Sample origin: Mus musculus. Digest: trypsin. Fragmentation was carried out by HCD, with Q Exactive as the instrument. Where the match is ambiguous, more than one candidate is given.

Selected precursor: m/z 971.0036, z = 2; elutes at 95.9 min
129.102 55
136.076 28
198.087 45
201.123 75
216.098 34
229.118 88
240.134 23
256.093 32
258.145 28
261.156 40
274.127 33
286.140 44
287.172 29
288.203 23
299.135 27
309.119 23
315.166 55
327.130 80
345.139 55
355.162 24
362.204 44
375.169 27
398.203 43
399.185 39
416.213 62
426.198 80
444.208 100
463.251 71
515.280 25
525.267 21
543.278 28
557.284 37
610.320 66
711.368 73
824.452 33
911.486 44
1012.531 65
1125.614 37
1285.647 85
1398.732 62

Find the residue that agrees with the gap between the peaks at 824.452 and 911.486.
The gap is 87.034, which matches serine (S), residue mass 87.032.

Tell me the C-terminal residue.
It is lysine (K).

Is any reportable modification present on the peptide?
Yes, the following: carbamidomethylation on C8.

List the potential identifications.
VEGSAVIC(+57.02)LTSLTFTTNK
Probability correct: 99%

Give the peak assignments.
129.102	y1-H2O+
198.087	internal-TN-H2O
201.123	a2+
216.098	internal-TN
229.118	b2+
258.145	a3+
261.156	y2+
286.140	b3+
315.166	internal-GSAV
345.139	internal-EGSA
355.162	b4-H2O+
362.204	y3+
375.169	internal-C(+57.02)LT
416.213	a5+
426.198	b5-H2O+
444.208	b5+
463.251	y4+
515.280	a6+
525.267	b6-H2O+
543.278	b6+
610.320	y5+
711.368	y6+
824.452	y7+
911.486	y8+
1012.531	y9+
1125.614	y10+
1285.647	y11+
1398.732	y12+

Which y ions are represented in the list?
y2, y3, y4, y5, y6, y7, y8, y9, y10, y11 and y12.

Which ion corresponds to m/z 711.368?
Assignment for m/z 711.368: y6+, i.e. the last 6 residues (TFTTNK), charge 1+.

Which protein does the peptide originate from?
Prostatic spermine-binding protein (Sbp, P15501), residues 88 to 105 (other genes whose proteins hold it: 1).

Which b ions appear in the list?
b2, b3, b5 and b6.